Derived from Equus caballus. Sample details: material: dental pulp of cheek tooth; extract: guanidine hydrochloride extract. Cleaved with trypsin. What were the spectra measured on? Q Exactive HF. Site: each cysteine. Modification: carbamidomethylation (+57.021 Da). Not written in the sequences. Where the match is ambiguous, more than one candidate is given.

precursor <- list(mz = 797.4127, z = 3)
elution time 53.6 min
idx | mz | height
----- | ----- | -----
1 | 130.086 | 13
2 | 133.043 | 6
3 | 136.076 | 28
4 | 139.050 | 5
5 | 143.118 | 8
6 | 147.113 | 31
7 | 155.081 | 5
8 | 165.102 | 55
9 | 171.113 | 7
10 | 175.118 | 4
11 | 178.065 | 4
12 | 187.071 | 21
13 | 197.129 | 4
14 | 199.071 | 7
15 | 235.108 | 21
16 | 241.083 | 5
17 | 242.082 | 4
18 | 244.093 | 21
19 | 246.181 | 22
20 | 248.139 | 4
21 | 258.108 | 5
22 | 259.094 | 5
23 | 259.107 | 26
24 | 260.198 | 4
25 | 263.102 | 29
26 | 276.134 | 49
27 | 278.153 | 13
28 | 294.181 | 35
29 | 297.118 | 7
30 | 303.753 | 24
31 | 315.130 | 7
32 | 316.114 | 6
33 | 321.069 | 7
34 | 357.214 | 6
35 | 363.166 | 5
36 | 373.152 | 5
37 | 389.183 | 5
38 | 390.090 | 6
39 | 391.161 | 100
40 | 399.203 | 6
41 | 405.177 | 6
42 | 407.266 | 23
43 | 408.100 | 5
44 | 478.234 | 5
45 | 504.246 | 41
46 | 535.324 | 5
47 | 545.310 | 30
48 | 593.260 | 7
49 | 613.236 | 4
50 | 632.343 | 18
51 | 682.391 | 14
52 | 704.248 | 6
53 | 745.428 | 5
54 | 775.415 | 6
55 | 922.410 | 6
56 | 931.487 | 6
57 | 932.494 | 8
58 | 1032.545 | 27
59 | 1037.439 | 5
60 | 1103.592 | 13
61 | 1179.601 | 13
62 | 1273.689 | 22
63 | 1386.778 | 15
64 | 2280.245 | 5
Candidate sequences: {"FQEEGEGQVLGLAEKETAVEVK": "probable"}
Elemental formula: C104H168N26O38
Theoretical neutral mass: 2389.2013 Da
Matched intensity: 30%
Backbone bonds with an ion: 9 of 21
Protein: Nestin (NES, F6YXF3)
Species: Equus caballus
Measured neutral mass: 2389.216 Da
Stretches of unproven order: F1-Q2, E4-V9, G11-L12, E14-K15, E16-E20
Annotated peaks:
- y1-NH3+, 130.086
- y1+, 147.113
- int. GEG, 244.093
- y2+, 246.181
- a2+, 248.139
- b2-NH3+, 259.107
- b2+, 276.134
- int. EGQ-H2O, 297.118
- int. EGQ, 315.130
- int. EEG, 316.114
- y3-H2O+, 357.214
- b3+, 405.177
- y7+, 775.415
- y9+, 1032.545
- y10+, 1103.592
- y12+, 1273.689
- y13+, 1386.778